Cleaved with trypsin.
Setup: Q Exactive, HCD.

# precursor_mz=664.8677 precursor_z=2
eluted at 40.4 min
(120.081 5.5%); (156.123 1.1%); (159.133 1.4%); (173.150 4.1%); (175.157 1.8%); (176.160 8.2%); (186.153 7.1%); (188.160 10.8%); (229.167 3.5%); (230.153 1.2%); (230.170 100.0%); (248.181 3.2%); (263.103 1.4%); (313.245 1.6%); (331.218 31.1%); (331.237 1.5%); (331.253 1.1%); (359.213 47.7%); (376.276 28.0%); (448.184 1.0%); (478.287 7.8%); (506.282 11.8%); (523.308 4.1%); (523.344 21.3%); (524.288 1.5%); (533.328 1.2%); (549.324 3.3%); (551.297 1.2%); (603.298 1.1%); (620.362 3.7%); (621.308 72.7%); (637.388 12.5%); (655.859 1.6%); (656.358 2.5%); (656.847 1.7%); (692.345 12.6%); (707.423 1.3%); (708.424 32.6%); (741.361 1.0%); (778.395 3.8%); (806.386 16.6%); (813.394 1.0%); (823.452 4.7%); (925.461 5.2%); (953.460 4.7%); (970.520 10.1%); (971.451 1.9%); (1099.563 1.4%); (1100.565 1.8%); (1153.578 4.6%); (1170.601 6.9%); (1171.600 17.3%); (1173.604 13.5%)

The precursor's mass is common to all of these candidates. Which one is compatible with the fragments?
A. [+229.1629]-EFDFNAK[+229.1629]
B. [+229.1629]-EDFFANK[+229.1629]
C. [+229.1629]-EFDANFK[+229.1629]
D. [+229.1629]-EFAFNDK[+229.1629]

Choose C, [+229.1629]-EFDANFK[+229.1629].

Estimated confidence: very high, 99%
Peaks accounted for:
230.17: whole tag
621.31: b3+
359.21: b1+
708.42: y4+
331.22: a1+
376.28: y1+
523.34: y2+
806.39: b5+
692.35: b4+
637.39: y3+
506.28: b2+
970.52: y6+
478.29: a2+
120.08: immonium F
925.46: a6+
823.45: y5+
953.46: b6+
778.40: a5+
620.36: y3-NH3+
656.36: precursor-NH3++
655.86: precursor-H2O++
263.10: FD internal
603.30: b3-H2O+
448.18: FDAN internal